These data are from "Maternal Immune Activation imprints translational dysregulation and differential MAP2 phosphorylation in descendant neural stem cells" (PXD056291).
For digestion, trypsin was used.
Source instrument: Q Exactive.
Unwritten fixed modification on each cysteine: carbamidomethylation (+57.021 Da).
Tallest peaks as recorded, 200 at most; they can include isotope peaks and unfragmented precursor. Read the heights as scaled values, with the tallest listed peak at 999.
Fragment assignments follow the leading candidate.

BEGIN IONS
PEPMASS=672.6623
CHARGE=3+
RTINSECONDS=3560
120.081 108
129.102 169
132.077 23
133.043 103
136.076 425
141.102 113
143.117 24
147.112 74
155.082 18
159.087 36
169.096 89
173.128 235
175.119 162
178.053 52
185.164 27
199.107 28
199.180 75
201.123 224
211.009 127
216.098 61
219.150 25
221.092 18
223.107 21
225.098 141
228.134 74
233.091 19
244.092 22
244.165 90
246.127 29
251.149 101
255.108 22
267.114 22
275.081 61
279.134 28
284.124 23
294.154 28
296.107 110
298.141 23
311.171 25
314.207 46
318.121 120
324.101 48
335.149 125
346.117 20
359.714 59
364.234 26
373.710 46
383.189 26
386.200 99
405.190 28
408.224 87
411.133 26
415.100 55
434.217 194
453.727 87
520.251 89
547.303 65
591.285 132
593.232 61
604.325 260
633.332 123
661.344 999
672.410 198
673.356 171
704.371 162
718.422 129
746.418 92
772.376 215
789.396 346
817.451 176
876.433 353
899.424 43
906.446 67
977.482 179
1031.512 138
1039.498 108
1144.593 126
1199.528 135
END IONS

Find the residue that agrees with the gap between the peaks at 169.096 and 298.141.
The match is glutamate (E): gap 129.045, residue mass 129.043.

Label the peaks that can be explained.
ion	m/z
y1 +R	175.119
y2 +C	335.149
y3 +V	434.217
y4 +L	547.303
y5 +G	604.325
y6 +G	661.344
y7 +Q	789.396
y8 +S	876.433
y9 +Y	1039.498
y9++	520.251
y10 +C	1199.528
b2 +AP	169.096
b3 +E	298.141
b6 +GVH	591.285
b7 +L	704.371
b8 +I	817.451
b9 +C	977.482
y2-NH3	318.121
y5-NH3++	294.154
y7-NH3	772.376
a2	141.102
SQ internal	216.098
GGL internal	228.134
HL internal	251.149
PEG internal	284.124
CY-CO internal	296.107
CY internal	324.101
HLI internal	364.234
PEGV internal	383.189
CYS internal	411.133
PEGVHL internal	633.332
imm C(cam)	133.043
imm Y	136.076

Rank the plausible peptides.
APEGVHLICYSQGGLVCR
Chance of being right: 0.99

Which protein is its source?
Lysosomal thioesterase PPT2 (Ppt2, O35448), residues 101 to 118.